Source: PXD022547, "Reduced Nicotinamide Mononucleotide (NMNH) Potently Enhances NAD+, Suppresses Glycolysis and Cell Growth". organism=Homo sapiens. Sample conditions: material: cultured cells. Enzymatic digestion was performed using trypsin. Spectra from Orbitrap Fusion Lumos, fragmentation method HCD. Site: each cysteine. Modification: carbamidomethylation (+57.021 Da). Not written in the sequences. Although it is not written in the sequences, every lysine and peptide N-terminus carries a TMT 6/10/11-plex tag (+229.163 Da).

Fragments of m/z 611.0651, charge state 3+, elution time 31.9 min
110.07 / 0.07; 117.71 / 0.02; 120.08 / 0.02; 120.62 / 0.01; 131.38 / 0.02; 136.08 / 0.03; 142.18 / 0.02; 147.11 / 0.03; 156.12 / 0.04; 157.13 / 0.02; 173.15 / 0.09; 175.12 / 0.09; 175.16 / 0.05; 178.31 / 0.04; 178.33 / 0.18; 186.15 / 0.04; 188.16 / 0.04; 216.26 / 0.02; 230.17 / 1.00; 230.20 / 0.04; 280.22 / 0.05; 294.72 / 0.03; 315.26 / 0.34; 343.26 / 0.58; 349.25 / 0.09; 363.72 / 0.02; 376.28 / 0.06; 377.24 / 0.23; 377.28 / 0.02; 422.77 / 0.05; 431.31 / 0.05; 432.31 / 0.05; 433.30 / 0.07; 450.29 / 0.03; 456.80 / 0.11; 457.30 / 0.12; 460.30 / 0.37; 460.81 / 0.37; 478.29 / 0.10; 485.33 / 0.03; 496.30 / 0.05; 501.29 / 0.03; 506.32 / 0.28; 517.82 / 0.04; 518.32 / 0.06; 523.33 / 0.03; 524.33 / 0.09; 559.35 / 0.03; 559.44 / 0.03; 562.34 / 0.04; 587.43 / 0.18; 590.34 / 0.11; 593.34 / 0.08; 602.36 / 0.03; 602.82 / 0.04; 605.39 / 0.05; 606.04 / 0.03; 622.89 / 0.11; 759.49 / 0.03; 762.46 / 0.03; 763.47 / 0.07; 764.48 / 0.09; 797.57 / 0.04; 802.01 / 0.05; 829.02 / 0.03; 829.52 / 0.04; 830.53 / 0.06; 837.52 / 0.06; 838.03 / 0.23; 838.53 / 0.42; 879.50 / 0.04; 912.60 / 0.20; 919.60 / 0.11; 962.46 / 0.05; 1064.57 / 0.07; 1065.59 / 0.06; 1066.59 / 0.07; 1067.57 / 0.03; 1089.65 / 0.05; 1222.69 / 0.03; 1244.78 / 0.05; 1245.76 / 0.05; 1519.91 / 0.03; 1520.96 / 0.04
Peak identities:
230.17  intact tag
376.28  y(1)
433.30  y(2)
456.80  b(4)(2+)
457.30  b(4)(2+) M+1
460.30  y(4)(2+)
460.81  y(4)(2+) M+1
517.82  y(5)(2+)
559.44  a(1)
562.34  y(3)
587.43  b(1)
605.39  parent-NH3(3+)
622.89  y(7)(2+)
797.57  b(3)
912.60  b(4)
919.60  y(4)
1244.78  y(7)
Candidate: KPLN(+0.98)KEGK (0.99)
Calculated mass: 1830.1750 Da
Intensity explained: 37%
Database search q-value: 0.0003
Source protein: Small ribosomal subunit protein eS6 (RPS6, P62753)
Location: 160-167
Taxon: Homo sapiens
Observed mass: 1830.173 Da
Stretches of unproven order: P2-L3